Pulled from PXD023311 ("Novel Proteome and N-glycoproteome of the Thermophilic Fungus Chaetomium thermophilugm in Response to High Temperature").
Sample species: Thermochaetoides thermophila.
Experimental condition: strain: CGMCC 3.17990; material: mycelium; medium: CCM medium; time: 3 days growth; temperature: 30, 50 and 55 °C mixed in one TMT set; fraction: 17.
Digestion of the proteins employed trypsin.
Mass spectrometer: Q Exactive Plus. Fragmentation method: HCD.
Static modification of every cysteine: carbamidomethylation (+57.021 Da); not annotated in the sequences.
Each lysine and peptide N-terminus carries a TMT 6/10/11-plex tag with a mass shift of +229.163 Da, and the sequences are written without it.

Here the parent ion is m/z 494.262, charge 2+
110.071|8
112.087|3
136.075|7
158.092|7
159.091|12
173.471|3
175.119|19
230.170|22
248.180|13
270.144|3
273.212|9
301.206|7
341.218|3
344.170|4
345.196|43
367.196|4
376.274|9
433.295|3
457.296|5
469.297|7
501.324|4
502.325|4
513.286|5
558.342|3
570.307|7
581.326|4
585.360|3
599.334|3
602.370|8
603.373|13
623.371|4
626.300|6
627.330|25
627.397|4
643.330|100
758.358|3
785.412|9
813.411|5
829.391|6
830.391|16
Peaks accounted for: y1 175.119; y6 643.330; b1 345.196; b3 513.286; b4 570.307; b5 627.330; b6 813.411; y1-NH3 158.092; y2-NH3 344.170; y6-NH3 626.300; a5 599.334; a6 785.412; immonium R-NH3 112.087; immonium W 159.091; tag ion 230.170
Top hit: DPAGGWR
Estimated probability: 99%
Also possible: nothing close
Molecular formula: C41[13C]4H67N12[15N]O12
Theoretical neutral mass: 986.5137 Da
Share of listed intensity explained: 64%
Backbone bonds with an ion: 5 of 6
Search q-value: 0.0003
Protein match: Cholesterol oxidase (CTHT_0027980, G0S7F7)
Residues: 364-370